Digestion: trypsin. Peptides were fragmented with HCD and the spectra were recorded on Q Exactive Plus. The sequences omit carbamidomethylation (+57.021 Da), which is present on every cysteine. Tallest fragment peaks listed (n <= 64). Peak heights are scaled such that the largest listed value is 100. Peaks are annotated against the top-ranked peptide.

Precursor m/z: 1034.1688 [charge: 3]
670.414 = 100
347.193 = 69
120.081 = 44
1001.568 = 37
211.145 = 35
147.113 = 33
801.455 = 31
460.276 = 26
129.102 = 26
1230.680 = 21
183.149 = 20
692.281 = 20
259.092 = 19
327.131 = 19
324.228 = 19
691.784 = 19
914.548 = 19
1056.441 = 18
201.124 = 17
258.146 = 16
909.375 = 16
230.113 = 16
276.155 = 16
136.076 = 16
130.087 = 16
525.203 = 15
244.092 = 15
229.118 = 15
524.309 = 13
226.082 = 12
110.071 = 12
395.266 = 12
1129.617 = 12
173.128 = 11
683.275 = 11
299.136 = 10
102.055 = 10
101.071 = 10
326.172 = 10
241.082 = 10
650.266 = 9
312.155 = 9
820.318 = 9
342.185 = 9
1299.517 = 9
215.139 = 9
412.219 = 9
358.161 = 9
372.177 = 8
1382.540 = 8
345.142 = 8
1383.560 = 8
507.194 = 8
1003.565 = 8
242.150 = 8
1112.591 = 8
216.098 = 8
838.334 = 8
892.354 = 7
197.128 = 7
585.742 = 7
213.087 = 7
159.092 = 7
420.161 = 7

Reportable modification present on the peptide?
No reportable modification.

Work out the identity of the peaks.
101.071: imm. Q
102.055: a1
110.071: imm. H
120.081: imm. F
129.102: y1-18
130.087: y1-17
147.113: y1
173.128: int(TV-28)
183.149: int(PL-28)
197.128: int(LT-18)
201.124: int(TV)
211.145: int(PL)
215.139: int(LT)
216.098: a2
226.082: b2-18
229.118: int(VE)
230.113: int(TQ)
241.082: int(EE-18)
244.092: b2
258.146: y2-18
259.092: int(EE)
276.155: y2
324.228: int(PLI)
327.131: int(NET-18)
342.185: int(LMP)
345.142: int(NET)
347.193: y3
358.161: int(VEE)
372.177: int(EEL)
395.266: int(PLIA)
420.161: b4-18
460.276: y4
507.194: b5-18
524.309: int(PLIAE)
525.203: b5
585.742: b11^2+
650.266: b12^2+
670.414: y6
691.784: b13-18^2+
692.281: b13-17^2+
801.455: y7
820.318: b8-18
838.334: b8
892.354: b9-17
909.375: b9
914.548: y8
1001.568: y9
1056.441: b10
1112.591: y10-17
1129.617: y10
1230.680: y11
1299.517: b12
1383.560: b13-17

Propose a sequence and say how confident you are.
ENGHSPSEAFNETVEELTQSLMPLIAEK 99%

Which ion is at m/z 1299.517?
m/z: 1299.517 | Ion: b12 | Description: the first 12 residues (ENGHSPSEAFNE), charge 1+

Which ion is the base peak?
m/z: 670.414 | Ion: y6 | Description: the last 6 residues (PLIAEK), charge 1+

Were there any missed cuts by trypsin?
None present.